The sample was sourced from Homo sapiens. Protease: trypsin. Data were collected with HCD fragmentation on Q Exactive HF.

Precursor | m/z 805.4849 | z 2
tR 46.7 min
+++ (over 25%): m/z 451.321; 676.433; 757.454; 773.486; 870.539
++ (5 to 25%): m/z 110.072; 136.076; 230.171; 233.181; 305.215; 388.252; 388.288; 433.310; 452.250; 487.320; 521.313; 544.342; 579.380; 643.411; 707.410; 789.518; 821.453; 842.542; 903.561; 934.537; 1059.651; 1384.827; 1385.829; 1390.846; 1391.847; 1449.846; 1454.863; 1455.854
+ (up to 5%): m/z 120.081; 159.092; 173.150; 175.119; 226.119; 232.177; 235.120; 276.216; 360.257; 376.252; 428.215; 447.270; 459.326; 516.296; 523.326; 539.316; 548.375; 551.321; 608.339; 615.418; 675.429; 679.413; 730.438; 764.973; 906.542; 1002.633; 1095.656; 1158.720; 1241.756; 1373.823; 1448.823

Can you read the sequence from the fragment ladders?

Since the precursor at m/z 805.4849 has charge 2+, its neutral mass is 1608.955 Da.

The y ladder begins at 19.018 (water plus a proton) and is read from the C-terminus:
y1 451.321: +432.303 = K(+304.21)
y2 579.380: +128.059 = Q
y3 676.433: +97.053 = P
y4 789.518: +113.085 = L/I
y5 903.561: +114.043 = N
y6 1002.633: +99.072 = V
y7 1059.651: +57.018 = G
y8 1158.720: +99.069 = V
Taking the last y ion from MH+ leaves 451.24 = M(+15.99) with the terminal +304.21

For the b series, read from the N-terminus and start from a proton (1.007):
b1 452.250: +451.243 = M(+15.99) with the terminal +304.21
b2 551.321: +99.071 = V
b3 608.339: +57.018 = G
b4 707.410: +99.071 = V
b5 821.453: +114.043 = N
b6 934.537: +113.084 = L/I
What is left from the last b ion to MH+ less water: 657.41 = a stretch that the mass alone does not identify

The peptide matched here is [+304.2071]-M[+15.9949]VGVNLPQK[+304.2071]; its mass is calculated as 1608.952 Da. Caveat: nothing in these steps tells L from I.

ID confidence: 99%
Fragment annotation: 305.215 tag ion, 433.310 y(1)-H2O, 451.321 y(1), 452.250 b(1), 487.320 b(2)-CH4SO, 523.326 a(2), 544.342 b(3)-CH4SO, 551.321 b(2), 579.380 y(2), 608.339 b(3), 643.411 b(4)-CH4SO, 676.433 y(3), 679.413 a(4), 707.410 b(4), 757.454 b(5)-CH4SO, 773.486 precursor-CH4SO(2+), 789.518 y(4), 821.453 b(5), 870.539 b(6)-CH4SO, 903.561 y(5), 906.542 a(6), 934.537 b(6), 1002.633 y(6), 1059.651 y(7), 1095.656 b(8)-CH4SO, 1158.720 y(8)